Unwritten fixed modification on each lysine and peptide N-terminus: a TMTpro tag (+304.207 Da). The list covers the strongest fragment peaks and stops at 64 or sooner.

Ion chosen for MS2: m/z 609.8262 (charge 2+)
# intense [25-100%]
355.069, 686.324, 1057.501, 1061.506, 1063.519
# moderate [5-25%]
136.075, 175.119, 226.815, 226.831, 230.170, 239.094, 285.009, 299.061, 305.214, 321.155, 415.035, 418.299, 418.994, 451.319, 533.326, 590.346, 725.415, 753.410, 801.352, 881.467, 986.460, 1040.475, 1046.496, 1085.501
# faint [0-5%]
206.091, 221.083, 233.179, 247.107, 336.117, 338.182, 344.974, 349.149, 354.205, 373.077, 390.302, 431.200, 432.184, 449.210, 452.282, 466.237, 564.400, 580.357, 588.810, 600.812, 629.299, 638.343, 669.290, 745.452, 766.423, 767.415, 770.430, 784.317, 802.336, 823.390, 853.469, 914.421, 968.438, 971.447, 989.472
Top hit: LDGYQYR, secure, 99%
Modifications: only the fixed ones; Theoretical neutral mass: 1217.6365 Da; Precursor mass error: +1.1 ppm; Backbone bonds with an ion: 6 of 6; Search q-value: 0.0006; Order not fixed by the main ion series: none
Labelled peaks:
- y1 +R, 175.12
- y2 +Y, 338.18
- y3 +Q, 466.24
- y4 +Y, 629.30
- y5 +G, 686.32
- y6 +D, 801.35
- b1 +L, 418.30
- b2 +D, 533.33
- b3 +G, 590.35
- b4 +Y, 753.41
- b5 +Q, 881.47
- y2-17, 321.16
- y3-17, 449.21
- y6-17, 784.32
- a1, 390.30
- a4, 725.42
- a5, 853.47
- internal DGY, 336.12
- internal GYQ, 349.15
- imm(Y), 136.08
- whole tag, 305.21

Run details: The sample was digested using trypsin. The measurements were made on Orbitrap Fusion Lumos.